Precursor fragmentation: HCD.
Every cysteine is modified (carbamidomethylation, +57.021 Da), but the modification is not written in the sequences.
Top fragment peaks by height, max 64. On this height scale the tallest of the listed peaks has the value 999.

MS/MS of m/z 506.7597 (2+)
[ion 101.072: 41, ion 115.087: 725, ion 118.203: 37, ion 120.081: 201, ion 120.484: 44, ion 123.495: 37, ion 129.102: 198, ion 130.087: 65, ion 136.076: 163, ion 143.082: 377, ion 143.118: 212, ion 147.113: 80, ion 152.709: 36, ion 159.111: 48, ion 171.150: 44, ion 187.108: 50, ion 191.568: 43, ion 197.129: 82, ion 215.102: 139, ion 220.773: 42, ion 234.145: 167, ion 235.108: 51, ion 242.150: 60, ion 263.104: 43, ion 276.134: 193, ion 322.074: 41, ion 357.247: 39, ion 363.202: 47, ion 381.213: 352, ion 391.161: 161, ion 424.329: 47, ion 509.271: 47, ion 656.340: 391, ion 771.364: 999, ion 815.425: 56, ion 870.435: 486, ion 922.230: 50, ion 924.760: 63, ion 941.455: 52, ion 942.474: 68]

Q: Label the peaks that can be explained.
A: 101.072 = imm Q | 115.087 = a2 | 120.081 = imm F | 129.102 = y1-18 | 130.087 = y1-17 | 143.082 = b2 | 147.113 = y1 | 187.108 = internal VD-28 | 215.102 = internal VD | 234.145 = y2 | 235.108 = internal FS | 242.150 = b3 | 263.104 = internal DF | 276.134 = internal FQ | 363.202 = y3-18 | 381.213 = y3 | 391.161 = internal DFQ | 509.271 = y4 | 656.340 = y5 | 771.364 = y6 | 870.435 = y7

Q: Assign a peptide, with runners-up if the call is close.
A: AAVDFQFSK
Confidence: 99%

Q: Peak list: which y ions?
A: y1, y2, y3, y4, y5, y6 and y7.

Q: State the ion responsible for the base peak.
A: m/z 771.364 is labelled y6, which refers to the last 6 residues (DFQFSK), charge 1+.